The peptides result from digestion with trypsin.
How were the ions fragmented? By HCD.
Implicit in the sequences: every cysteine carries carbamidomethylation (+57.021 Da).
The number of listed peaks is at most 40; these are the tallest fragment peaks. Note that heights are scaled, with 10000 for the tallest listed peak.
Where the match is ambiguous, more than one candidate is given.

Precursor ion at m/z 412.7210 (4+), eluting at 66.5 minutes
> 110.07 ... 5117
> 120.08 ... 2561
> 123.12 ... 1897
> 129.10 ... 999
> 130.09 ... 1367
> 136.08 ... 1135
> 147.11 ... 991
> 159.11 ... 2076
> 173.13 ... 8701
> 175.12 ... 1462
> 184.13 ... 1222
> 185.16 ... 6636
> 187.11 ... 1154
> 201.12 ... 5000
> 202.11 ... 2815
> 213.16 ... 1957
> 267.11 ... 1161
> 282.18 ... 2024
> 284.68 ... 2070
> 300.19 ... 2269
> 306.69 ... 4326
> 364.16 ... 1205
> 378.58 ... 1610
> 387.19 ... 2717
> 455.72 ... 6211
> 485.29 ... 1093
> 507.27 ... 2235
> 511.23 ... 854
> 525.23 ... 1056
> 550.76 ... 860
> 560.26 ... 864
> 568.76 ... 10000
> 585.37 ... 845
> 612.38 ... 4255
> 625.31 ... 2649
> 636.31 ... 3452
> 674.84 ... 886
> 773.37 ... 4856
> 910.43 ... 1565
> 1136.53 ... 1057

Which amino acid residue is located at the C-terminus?
That is arginine (R).

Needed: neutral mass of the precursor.
Applying (m/z − 1.00728) × 4 yields 1646.855 Da.

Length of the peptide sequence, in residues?
The peptide is 14 residues long.

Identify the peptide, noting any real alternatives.
VSLVLPEHHEAFNR 99%

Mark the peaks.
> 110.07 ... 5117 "imm H"
> 120.08 ... 2561 "imm F"
> 123.12 ... 1897 "?"
> 129.10 ... 999 "?"
> 130.09 ... 1367 "?"
> 136.08 ... 1135 "?"
> 147.11 ... 991 "?"
> 159.11 ... 2076 "a2"
> 173.13 ... 8701 "int SL-CO"
> 175.12 ... 1462 "y1"
> 184.13 ... 1222 "?"
> 185.16 ... 6636 "int LV-CO"
> 187.11 ... 1154 "b2"
> 201.12 ... 5000 "int SL"
> 202.11 ... 2815 "?"
> 213.16 ... 1957 "int LV"
> 267.11 ... 1161 "int EH"
> 282.18 ... 2024 "b3-H2O"
> 284.68 ... 2070 "?"
> 300.19 ... 2269 "b3"
> 306.69 ... 4326 "?"
> 364.16 ... 1205 "int PEH"
> 378.58 ... 1610 "?"
> 387.19 ... 2717 "y6++"
> 455.72 ... 6211 "y7++"
> 485.29 ... 1093 "?"
> 507.27 ... 2235 "y4"
> 511.23 ... 854 "y8-H2O++"
> 525.23 ... 1056 "?"
> 550.76 ... 860 "?"
> 560.26 ... 864 "y9-NH3++"
> 568.76 ... 10000 "y9++"
> 585.37 ... 845 "?"
> 612.38 ... 4255 "?"
> 625.31 ... 2649 "y10++"
> 636.31 ... 3452 "y5"
> 674.84 ... 886 "y11++"
> 773.37 ... 4856 "y6"
> 910.43 ... 1565 "y7"
> 1136.53 ... 1057 "y9"

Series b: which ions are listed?
b2 and b3.

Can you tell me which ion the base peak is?
m/z 568.76 is assigned as y9++, that is, the last 9 residues (PEHHEAFNR), charge 2+.

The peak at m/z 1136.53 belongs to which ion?
Ion y9 is the peak at m/z 1136.53: the last 9 residues (PEHHEAFNR), charge 1+.